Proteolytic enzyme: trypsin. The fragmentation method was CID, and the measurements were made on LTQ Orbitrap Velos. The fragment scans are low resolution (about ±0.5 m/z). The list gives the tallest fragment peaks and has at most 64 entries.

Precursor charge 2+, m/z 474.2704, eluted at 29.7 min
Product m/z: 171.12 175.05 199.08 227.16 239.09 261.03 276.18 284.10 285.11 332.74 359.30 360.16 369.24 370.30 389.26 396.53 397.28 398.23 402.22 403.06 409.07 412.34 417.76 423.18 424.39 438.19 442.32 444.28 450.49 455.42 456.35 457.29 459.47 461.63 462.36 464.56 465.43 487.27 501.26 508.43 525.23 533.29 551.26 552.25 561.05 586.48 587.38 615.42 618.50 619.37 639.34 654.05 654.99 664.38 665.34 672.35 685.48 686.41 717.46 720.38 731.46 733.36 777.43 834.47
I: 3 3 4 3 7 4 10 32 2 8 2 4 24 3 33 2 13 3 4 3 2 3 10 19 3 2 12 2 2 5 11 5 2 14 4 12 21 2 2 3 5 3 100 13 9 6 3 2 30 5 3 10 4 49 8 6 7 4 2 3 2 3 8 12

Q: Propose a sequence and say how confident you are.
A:
1. LGLIQM(+15.99)TR: confident

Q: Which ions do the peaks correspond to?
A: 171.12: b2 | 175.05: y1 | 276.18: y2 | 284.10: b3 | 369.24: a4 | 389.26: y6²⁺ | 397.28: b4 | 398.23: b4 13C | 417.76: y7²⁺ | 423.18: y3 | 465.43: prec-H2O²⁺ | 533.29: y4-H2O | 551.26: y4 | 552.25: y4 13C | 664.38: y5 | 665.34: y5 13C | 672.35: b6 | 777.43: y6 | 834.47: y7

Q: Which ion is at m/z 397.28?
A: For m/z 397.28, the assignment is b4: the first 4 residues (LGLI), charge 1+.

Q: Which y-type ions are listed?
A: y1, y2, y3, y4, y5, y6 and y7.

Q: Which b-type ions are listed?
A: b2, b3, b4 and b6.